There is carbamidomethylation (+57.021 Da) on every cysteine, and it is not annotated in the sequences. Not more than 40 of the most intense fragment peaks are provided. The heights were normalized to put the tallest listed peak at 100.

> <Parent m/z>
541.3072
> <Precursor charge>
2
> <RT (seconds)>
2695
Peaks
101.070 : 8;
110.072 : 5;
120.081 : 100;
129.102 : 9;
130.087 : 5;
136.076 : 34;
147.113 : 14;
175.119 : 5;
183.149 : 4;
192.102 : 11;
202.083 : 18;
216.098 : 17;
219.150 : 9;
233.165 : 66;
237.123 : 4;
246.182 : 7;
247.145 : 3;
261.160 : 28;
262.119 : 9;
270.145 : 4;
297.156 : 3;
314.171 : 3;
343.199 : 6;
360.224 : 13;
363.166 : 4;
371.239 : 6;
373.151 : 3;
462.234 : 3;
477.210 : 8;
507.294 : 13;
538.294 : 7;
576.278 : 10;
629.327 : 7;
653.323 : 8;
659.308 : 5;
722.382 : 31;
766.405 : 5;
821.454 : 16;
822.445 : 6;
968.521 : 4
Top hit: LFVSQFNVK, probability 99%
Mods: none | Formula: C52H80N12O13 | Calculated mass: 1080.5968 Da | Mass error: +2.8 ppm | Explained intensity: 72%
Peak assignments: immonium Q (101.070), immonium F (120.081), y1-H2O (129.102), y1-NH3 (130.087), y1 (147.113), internal SQ (216.098), internal FV-CO (219.150), a2 (233.165), y2 (246.182), internal FV (247.145), b2 (261.160), internal FN (262.119), y3-NH3 (343.199), b3 (360.224), internal SQF (363.166), internal FVSQ (462.234), internal SQFN (477.210), y4 (507.294), b6 (722.382), y7 (821.454), y8 (968.521)

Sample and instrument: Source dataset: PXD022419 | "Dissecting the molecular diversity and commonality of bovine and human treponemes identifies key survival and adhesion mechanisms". Sample details: organism: Treponema pedis; material: cell pellet. Proteins were proteolysed with trypsin. Spectra were acquired on Q Exactive.